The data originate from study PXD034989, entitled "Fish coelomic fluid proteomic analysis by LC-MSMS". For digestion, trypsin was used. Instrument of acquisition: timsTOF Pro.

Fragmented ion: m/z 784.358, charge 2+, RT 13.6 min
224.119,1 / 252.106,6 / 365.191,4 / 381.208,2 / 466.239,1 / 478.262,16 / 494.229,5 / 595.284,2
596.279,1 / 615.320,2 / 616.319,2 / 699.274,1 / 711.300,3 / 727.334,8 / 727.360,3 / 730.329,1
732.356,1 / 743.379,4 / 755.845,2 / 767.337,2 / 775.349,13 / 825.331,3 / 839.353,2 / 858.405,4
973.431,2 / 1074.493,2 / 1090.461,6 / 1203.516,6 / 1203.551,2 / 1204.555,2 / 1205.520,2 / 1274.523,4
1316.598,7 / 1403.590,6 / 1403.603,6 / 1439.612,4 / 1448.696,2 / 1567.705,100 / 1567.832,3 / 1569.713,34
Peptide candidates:
- GGHLETDDQHPSFK [99%]
Calculated mass: 1566.7063 Da
Cleavages seen: 13 of 13
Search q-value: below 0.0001
Neutral mass: 1566.701 Da
Residues the ladder does not order: none
Matched peaks:
224.119,1 none / 252.106,6 b3 / 365.191,4 b4 / 381.208,2 y3 / 466.239,1 a5 / 478.262,16 y4 / 494.229,5 b5 / 595.284,2 b6
596.279,1 none / 615.320,2 y5 / 616.319,2 none / 699.274,1 none / 711.300,3 b13++ / 727.334,8 y12++ / 727.360,3 none / 730.329,1 none
732.356,1 none / 743.379,4 y6 / 755.845,2 y13++ / 767.337,2 none / 775.349,13 precursor-H2O++ / 825.331,3 b8 / 839.353,2 none / 858.405,4 y7
973.431,2 y8 / 1074.493,2 none / 1090.461,6 none / 1203.516,6 y10 / 1203.551,2 none / 1204.555,2 none / 1205.520,2 none / 1274.523,4 b12
1316.598,7 y11 / 1403.590,6 none / 1403.603,6 b13-H2O / 1439.612,4 none / 1448.696,2 none / 1567.705,100 precursor / 1567.832,3 none / 1569.713,34 none